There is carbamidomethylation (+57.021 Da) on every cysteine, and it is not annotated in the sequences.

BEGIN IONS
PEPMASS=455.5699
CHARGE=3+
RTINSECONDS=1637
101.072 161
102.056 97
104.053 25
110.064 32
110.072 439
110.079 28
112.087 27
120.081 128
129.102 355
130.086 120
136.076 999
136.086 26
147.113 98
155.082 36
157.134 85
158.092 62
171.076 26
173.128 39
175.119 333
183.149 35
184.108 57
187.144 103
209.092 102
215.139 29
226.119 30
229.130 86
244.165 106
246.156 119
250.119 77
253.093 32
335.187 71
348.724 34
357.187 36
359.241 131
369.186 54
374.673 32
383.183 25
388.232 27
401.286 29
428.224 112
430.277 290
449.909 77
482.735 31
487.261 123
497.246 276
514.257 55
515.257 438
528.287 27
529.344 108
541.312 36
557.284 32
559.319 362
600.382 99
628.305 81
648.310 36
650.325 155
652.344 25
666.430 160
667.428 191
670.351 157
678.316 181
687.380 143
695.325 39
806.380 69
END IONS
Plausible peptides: {"REAASYQEALAR": "99%"}
Formula: C57H93N19O20
Theoretical neutral mass: 1363.6844 Da
Precursor error: +2.5 ppm
Bond coverage: 9 of 11
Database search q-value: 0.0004
Specificity: one end was not made by the enzyme
Order not shown by the fragments: R1-A3
Peak identities:
- 101.072: imm. Q
- 102.056: imm. E
- 112.087: imm. R-NH3
- 136.076: imm. Y
- 158.092: y1-NH3
- 175.119: y1
- 229.130: y2-NH3
- 246.156: y2
- 335.187: y6-H2O 2+
- 357.187: b3
- 359.241: y3
- 428.224: b4
- 430.277: y4
- 487.261: a5
- 497.246: b5-H2O
- 515.257: b5
- 541.312: y5-H2O
- 559.319: y5
- 650.325: a6
- 670.351: y6-NH3
- 678.316: b6
- 687.380: y6
- 806.380: b7

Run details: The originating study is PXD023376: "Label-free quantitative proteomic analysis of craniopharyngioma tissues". The biological source of the sample is Homo sapiens. Proteins were cut into peptides with trypsin. Fragmentation was carried out by HCD, with Q Exactive Plus as the instrument.